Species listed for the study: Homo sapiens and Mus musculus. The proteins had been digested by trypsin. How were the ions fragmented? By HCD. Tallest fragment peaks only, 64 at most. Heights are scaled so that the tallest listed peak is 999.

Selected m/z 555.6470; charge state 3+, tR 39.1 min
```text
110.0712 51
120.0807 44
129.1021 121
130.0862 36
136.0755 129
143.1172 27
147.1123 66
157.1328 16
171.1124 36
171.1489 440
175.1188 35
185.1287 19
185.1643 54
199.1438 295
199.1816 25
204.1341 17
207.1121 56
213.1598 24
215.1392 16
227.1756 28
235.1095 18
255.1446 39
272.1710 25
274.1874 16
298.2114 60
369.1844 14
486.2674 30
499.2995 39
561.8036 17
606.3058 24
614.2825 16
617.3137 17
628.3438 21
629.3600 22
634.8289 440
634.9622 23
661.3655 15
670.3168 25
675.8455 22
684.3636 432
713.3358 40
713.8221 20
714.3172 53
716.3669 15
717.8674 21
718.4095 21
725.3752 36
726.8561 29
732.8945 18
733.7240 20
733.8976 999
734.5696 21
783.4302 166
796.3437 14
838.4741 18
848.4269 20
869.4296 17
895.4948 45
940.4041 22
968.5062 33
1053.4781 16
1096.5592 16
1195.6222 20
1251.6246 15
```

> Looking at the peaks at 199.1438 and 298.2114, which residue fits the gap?
gap=99.0676; residue=valine (V); residue mass=99.0684

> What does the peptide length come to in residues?
It contains 15 residues.

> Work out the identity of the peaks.
175.12 y1
272.17 y2
499.30 y4
628.34 y5
838.47 y7
895.49 y8
634.83 y11²⁺
684.36 y12²⁺
733.90 y13²⁺
783.43 y14²⁺
199.14 b2
298.21 b3
255.14 y2-NH3
369.18 y3-NH3
1251.62 y11-NH3
675.85 y12-NH3²⁺
171.15 a2

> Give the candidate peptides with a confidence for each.
VVVVGC(cam)RGPIEINPR
Assignment confidence: 99%
Alternative assignments: none close

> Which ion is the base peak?
The peak at m/z 733.8976 is y13²⁺: the last 13 residues (VVGCRGPIEINPR), charge 2+.

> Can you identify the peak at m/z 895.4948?
Ion y8 is the peak at m/z 895.4948: the last 8 residues (GPIEINPR), charge 1+.

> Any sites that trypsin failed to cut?
1 missed: after R7.